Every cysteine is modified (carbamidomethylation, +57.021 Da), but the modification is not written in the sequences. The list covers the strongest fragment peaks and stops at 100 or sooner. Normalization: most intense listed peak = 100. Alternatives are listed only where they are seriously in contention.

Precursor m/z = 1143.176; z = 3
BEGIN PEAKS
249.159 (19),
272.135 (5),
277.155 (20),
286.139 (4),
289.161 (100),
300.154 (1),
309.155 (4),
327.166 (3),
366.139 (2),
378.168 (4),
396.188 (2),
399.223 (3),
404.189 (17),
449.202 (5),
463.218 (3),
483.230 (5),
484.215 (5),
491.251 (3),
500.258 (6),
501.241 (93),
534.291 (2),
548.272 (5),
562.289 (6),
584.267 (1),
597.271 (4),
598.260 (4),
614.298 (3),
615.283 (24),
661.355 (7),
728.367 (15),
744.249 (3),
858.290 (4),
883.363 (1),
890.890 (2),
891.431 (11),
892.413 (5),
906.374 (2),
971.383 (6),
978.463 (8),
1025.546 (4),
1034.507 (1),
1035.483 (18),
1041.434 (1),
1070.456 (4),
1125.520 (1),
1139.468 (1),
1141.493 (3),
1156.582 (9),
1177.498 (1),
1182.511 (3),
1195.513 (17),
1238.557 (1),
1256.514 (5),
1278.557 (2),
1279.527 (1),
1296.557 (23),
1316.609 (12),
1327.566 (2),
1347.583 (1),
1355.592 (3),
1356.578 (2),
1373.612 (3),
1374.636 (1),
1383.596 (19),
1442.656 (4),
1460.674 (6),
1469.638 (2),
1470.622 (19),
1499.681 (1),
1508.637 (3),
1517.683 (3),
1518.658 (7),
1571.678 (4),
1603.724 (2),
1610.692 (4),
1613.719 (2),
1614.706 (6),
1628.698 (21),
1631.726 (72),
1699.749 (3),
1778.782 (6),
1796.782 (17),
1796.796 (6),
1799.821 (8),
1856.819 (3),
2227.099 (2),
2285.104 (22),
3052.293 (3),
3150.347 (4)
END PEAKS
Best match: IYVDAVINHMCGSGNPAGTSSTCGSYLNPN(+0.98)NR
Estimated confidence: 98%
Modifications: deamidation on N30 | Molecular formula: C141H219N43O51S3 | Bond coverage: 26 of 31 | Protein match: alpha-amylase (Q61297) | Location: 108-139 | Protein's organism: Mus musculus | Order taken from the database: I1-Y2, I7-H9, G12-S13, N31-R32
Peak annotations:
* 249.159 = a2
* 272.135 = y2-NH3
* 277.155 = b2
* 286.139 = int. VDA
* 289.161 = y2
* 327.166 = int. PAGT
* 378.168 = int. YVD
* 399.223 = int. DAVI
* 404.189 = y3
* 449.202 = int. YVDA
* 483.230 = y4-H2O
* 484.215 = y4-NH3
* 491.251 = b4
* 501.241 = y4
* 534.291 = a5
* 562.289 = b5
* 598.260 = y10 2+
* 615.283 = y5
* 661.355 = b6
* 728.367 = y6
* 891.431 = y7
* 978.463 = y8
* 1025.546 = b9
* 1035.483 = y9
* 1156.582 = b10
* 1177.498 = y10-H2O
* 1195.513 = y10
* 1278.557 = y11-H2O
* 1279.527 = y11-NH3
* 1296.557 = y11
* 1316.609 = b11
* 1383.596 = y12
* 1442.656 = b13-H2O
* 1460.674 = b13
* 1470.622 = y13
* 1499.681 = b14-H2O
* 1517.683 = b14
* 1571.678 = y14
* 1603.724 = a15
* 1610.692 = y15-H2O
* 1613.719 = b15-H2O
* 1614.706 = b15-NH3
* 1628.698 = y15
* 1631.726 = b15
* 1699.749 = y16
* 1778.782 = y17-H2O
* 1796.782 = y17
* 1799.821 = b17
* 3052.293 = y29

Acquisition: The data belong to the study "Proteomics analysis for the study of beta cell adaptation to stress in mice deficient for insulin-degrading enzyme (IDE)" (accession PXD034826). This sample is of Mus musculus origin. Conditions of this sample: strain: NOD; material: pancreatic islets. Digested with trypsin. For these measurements the instrument was timsTOF. The peak lists were processed by MaxQuant, which moves fragments of known charge to their 1+ m/z.